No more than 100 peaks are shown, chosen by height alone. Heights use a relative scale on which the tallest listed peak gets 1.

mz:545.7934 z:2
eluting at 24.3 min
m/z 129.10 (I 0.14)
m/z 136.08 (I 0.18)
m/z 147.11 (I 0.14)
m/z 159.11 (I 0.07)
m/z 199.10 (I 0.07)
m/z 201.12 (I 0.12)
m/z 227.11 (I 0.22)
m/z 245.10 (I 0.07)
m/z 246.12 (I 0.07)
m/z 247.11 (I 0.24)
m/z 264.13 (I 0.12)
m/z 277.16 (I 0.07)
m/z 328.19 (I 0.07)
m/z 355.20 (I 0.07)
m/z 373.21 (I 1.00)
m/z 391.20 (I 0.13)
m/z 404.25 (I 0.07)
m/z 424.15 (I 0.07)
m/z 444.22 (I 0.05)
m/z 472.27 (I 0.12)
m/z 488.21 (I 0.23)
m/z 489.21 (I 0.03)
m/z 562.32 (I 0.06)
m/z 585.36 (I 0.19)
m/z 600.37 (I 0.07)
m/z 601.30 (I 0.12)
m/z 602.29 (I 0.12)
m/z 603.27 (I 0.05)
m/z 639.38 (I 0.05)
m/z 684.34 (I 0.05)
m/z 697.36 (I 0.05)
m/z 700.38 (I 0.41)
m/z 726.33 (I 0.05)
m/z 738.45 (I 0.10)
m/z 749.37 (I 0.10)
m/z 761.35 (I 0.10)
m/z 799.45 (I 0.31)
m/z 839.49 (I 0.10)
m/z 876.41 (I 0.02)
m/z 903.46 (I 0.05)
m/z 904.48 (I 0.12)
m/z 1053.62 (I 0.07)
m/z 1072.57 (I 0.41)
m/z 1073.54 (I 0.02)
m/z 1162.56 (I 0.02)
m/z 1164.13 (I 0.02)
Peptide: QYVDIVPEK
ID confidence: 0.99
Next best: none in contention
Mods: none; Molecular formula: C50H79N11O16; Calculated monoisotopic mass: 1089.5706 Da; Share of listed intensity explained: 49%; Bonds covered: 6 of 8; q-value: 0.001; Organism: Cicer arietinum; Measured neutral mass: 1089.572 Da
Peak annotations: y1 (147.11), y3 (373.21), y4 (472.27), y5 (585.36), y6 (700.38), y7 (799.45), b3 (391.20), y1-H2O (129.10), y3-H2O (355.20), b5-H2O (601.30), a2 (264.13), imm. Y (136.08)

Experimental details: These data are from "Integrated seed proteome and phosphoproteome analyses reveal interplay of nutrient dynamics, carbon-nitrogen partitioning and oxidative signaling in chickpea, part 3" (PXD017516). Origin (species): Cicer arietinum. Cleaved with trypsin. Analysis was carried out on TripleTOF 6600.